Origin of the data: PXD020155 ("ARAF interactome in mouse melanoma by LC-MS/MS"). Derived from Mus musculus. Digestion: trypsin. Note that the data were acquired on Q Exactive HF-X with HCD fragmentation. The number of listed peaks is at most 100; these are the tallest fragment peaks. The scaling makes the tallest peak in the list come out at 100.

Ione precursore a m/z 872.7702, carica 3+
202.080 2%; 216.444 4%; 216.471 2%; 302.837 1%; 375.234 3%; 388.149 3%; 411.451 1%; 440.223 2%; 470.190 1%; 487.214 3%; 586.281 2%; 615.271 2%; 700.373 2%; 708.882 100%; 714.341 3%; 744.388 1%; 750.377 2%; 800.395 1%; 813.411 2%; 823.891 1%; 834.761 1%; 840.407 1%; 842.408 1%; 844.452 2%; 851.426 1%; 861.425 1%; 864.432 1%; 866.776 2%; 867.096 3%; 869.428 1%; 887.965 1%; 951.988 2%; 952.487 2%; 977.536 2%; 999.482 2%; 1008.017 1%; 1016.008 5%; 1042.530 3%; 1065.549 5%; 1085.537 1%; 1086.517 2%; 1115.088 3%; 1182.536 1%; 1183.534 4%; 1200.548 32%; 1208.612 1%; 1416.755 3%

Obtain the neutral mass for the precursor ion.
2615.289 Da, where the mass equals 3 times (m/z − 1.00728).

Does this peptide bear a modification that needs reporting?
No modification to report.

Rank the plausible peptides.
NSGEVVQQKDDPRADVKPYDVTR (confident, 99%)

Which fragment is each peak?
{"b2": 202.080, "y3": 375.234, "b4": 388.149, "internal DPRA": 440.223, "b5-NH3": 470.190, "b5": 487.214, "b6": 586.281, "y12-NH3^2": 700.373, "y12^2": 708.882, "b7": 714.341, "y6": 750.377, "y22^3": 834.761, "b8": 842.408, "p-H2O^3": 866.776, "p-NH3^3": 867.096, "y15^2": 887.965, "y16^2": 951.988, "b9-H2O": 952.487, "y8": 977.536, "y17^2": 1016.008, "y18^2": 1065.549, "b10": 1085.537, "y19^2": 1115.088, "b11-H2O": 1182.536, "b11-NH3": 1183.534, "b11": 1200.548, "y12": 1416.755}